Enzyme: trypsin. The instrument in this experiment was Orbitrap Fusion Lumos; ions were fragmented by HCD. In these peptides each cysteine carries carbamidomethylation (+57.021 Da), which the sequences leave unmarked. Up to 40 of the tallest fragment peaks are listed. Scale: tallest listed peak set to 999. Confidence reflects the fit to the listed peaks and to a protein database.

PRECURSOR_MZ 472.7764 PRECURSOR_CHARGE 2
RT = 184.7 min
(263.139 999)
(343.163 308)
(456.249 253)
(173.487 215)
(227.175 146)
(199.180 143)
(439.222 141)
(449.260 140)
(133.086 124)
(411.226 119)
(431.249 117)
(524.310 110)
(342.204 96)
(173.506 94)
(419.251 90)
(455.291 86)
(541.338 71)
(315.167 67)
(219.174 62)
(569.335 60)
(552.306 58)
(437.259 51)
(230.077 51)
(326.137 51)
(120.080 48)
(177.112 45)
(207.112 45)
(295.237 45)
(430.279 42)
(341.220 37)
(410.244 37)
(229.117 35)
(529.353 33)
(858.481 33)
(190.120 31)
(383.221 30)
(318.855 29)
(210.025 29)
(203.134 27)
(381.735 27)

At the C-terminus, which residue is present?
Phenylalanine, symbol F.

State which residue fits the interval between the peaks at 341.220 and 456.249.
Delta = 115.029; match: aspartate (D) (residue mass 115.027).

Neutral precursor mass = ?
943.538 Da = 2 × (m/z − 1.00728).

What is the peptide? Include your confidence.
LLNDLLPF (firm)

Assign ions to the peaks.
120.080,imm F
199.180,a2
227.175,b2
230.077,internal-ND
263.139,y2
341.220,b3
342.204,internal-DLL
343.163,internal-LND
439.222,b4-NH3
456.249,b4
541.338,a5
552.306,b5-NH3
569.335,b5

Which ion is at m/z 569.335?
The peak at m/z 569.335 is the ion b5, which here means the first 5 residues (LLNDL), charge 1+.